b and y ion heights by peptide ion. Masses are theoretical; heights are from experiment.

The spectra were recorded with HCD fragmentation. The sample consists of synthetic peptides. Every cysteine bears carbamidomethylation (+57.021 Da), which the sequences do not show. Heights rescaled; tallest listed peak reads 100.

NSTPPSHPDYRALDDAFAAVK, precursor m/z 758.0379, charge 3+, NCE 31
147.113   22.7% y1; 202.082   34.1% b2; 246.181   13.6% y2; 303.130   6.8% b3; 317.218   8.0% y3; 388.255   5.7% y4;
535.324   1.1% y5; 606.361   10.2% y6; 670.354   59.1% y12(2+); 718.849   4.5% b13(2+); 721.388   9.1% y7; 776.394   22.7% y14(2+);
818.379   1.1% b8; 833.876   3.4% b15(2+); 836.415   3.4% y8; 844.923   8.0% y15(2+); 869.395   3.4% b16(2+); 888.439   11.4% y16(2+);
933.406   8.0% b9; 936.966   43.2% y17(2+); 942.929   3.4% b17(2+); 978.448   5.7% b18(2+); 985.492   100.0% y18(2+); 1013.966   4.5% b19(2+);
1036.016   8.0% y19(2+); 1339.700   4.5% y12

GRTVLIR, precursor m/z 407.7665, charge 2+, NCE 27
175.119   100.0% y1; 214.130   19.0% b2; 264.169   4.0% b5(2+); 288.203   15.0% y2; 301.205   2.0% y5(2+); 315.178   5.0% b3;
320.711   2.0% b6(2+); 379.256   6.0% y6(2+); 401.287   32.0% y3; 414.246   13.0% b4; 500.355   28.0% y4; 527.330   75.0% b5;
601.403   74.0% y5; 640.414   68.0% b6

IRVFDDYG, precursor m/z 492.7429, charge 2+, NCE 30
239.103   10.0% y2; 270.192   5.0% b2; 316.182   2.0% b5(2+); 369.261   2.0% b3; 373.695   5.0% b6(2+); 516.329   6.0% b4;
631.356   10.0% b5; 746.383   100.0% b6; 871.394   3.0% y7; 909.446   2.0% b7

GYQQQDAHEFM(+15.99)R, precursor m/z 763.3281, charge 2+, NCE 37
175.119   74.4% y1; 221.092   100.0% b2; 322.154   20.9% y2; 349.151   69.8% b3; 403.684   9.3% y6(2+); 461.198   7.0% y7(2+);
469.223   44.2% y3; 477.209   18.6% b4; 525.227   7.0% y8(2+); 589.256   7.0% y9(2+); 598.265   44.2% y4; 605.268   4.7% b5;
720.295   7.0% b6; 735.324   39.5% y5; 791.332   7.0% b7; 806.361   44.2% y6; 921.388   44.2% y7; 928.391   16.3% b8;
1049.447   27.9% y8; 1057.433   11.6% b9; 1177.505   20.9% y9; 1305.564   7.0% y10

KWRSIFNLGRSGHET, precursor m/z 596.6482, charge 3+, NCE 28
120.066   47.3% y1; 249.108   6.8% y2; 336.203   4.1% b5(2+); 386.167   2.7% y3; 409.737   6.8% b6(2+); 428.717   4.1% y8(2+);
466.759   17.6% b7(2+); 485.739   2.7% y9(2+); 523.301   25.7% b8(2+); 559.273   5.4% y10(2+); 629.862   4.1% b10(2+); 671.399   5.4% b5;
673.378   2.7% b11(2+); 701.889   13.5% b12(2+); 743.343   18.9% y7; 770.418   100.0% b13(2+); 830.421   20.3% y14(2+); 834.940   12.2% b14(2+);
856.427   5.4% y8; 932.510   5.4% b7; 970.470   5.4% y9

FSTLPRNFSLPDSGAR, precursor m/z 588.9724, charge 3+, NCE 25
235.108   14.0% b2; 301.648   69.0% y6(2+); 303.178   1.0% y3; 336.155   4.0% b3; 358.190   6.0% y7(2+); 390.210   15.0% y4;
449.239   3.0% b4; 482.256   2.0% b8(2+); 505.237   8.0% y5; 525.772   9.0% b9(2+); 582.314   4.0% b10(2+); 602.289   100.0% y6;
658.839   70.0% y12(2+); 715.373   26.0% y7; 765.905   71.0% y14(2+); 802.405   5.0% y8; 809.421   34.0% y15(2+); 816.436   3.0% b7;
963.505   1.0% b8; 1050.537   14.0% b9; 1163.621   20.0% b10

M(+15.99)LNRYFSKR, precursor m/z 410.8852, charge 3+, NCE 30
175.119   51.0% y1; 195.627   3.0% y3(2+); 261.127   3.0% b2; 266.139   4.0% b4(2+); 269.161   3.0% y4(2+); 303.214   10.0% y2;
347.671   1.0% b5(2+); 350.692   1.0% y5(2+); 390.246   30.0% y3; 428.743   9.0% y6(2+); 485.764   100.0% y7(2+); 531.271   5.0% b4;
537.314   14.0% y4; 542.307   60.0% y8(2+); 694.334   3.0% b5; 700.378   8.0% y5

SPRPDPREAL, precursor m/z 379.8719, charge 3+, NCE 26
132.102   27.0% y1; 171.100   2.0% b3(2+); 185.092   2.0% b2; 203.139   4.0% y2; 277.140   10.0% b5(2+); 293.171   9.0% y5(2+);
341.193   5.0% b3; 399.211   4.0% y7(2+); 403.717   5.0% b7(2+); 468.238   25.0% b8(2+); 477.262   16.0% y8(2+); 488.283   5.0% y4;
503.757   51.0% b9(2+); 525.788   71.0% y9(2+); 553.273   100.0% b5; 585.336   66.0% y5; 797.415   2.0% y7

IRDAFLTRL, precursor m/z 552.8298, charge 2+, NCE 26
132.102   2.0% y1; 270.192   4.0% b2; 288.203   4.0% y2; 385.219   6.0% b3; 487.283   12.0% b8(2+); 496.288   100.0% y8(2+);
502.335   1.0% y4; 603.325   2.0% b5; 649.403   2.0% y5; 716.409   5.0% b6; 720.440   8.0% y6; 817.457   5.0% b7;
835.467   11.0% y7

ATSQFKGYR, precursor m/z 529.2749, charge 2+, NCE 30
173.092   33.0% b2; 175.119   24.0% y1; 335.687   2.0% y5(2+); 338.182   2.0% y2; 388.183   8.0% b4; 395.204   53.0% y3;
399.716   9.0% y6(2+); 443.233   100.0% y7(2+); 493.756   57.0% y8(2+); 523.299   50.0% y4; 535.251   7.0% b5; 670.367   72.0% y5;
798.426   22.0% y6; 883.431   2.0% b8; 885.458   63.0% y7; 986.505   2.0% y8

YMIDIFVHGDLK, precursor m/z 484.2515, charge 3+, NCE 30
147.113   32.0% y1; 260.197   100.0% y2; 285.156   6.0% y5(2+); 295.111   44.0% b2; 334.690   7.0% y6(2+); 375.224   3.0% y3;
408.224   15.0% y7(2+); 432.245   29.0% y4; 464.766   30.0% y8(2+); 522.280   46.0% y9(2+); 523.222   2.0% b4; 569.304   77.0% y5;
578.822   50.0% y10(2+); 644.342   13.0% y11(2+); 668.373   69.0% y6; 815.441   91.0% y7; 928.525   34.0% y8; 1043.552   67.0% y9;
1156.636   5.0% y10

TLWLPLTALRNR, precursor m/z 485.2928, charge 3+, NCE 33
175.119   9.0% y1; 215.139   12.0% b2; 365.720   2.0% y6(2+); 401.218   4.0% b3; 422.262   2.0% y7(2+); 470.788   91.0% y8(2+);
527.330   40.0% y9(2+); 611.355   3.0% b5; 620.370   100.0% y10(2+); 629.384   1.0% y5; 676.912   3.0% y11(2+); 730.432   3.0% y6;
843.516   2.0% y7; 940.569   9.0% y8

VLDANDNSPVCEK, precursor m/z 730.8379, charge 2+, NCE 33
147.113   12.0% y1; 213.160   52.0% b2; 276.155   14.0% y2; 328.187   59.0% b3; 399.224   6.0% b4; 436.186   71.0% y3;
513.267   2.0% b5; 531.730   2.0% y9(2+); 535.254   8.0% y4; 567.248   1.0% y10(2+); 628.294   3.0% b6; 632.307   100.0% y5;
681.304   3.0% y12(2+); 719.339   39.0% y6; 829.369   2.0% b8; 833.382   36.0% y7; 948.409   35.0% y8; 1062.452   40.0% y9;
1133.489   30.0% y10; 1248.516   74.0% y11; 1361.600   6.0% y12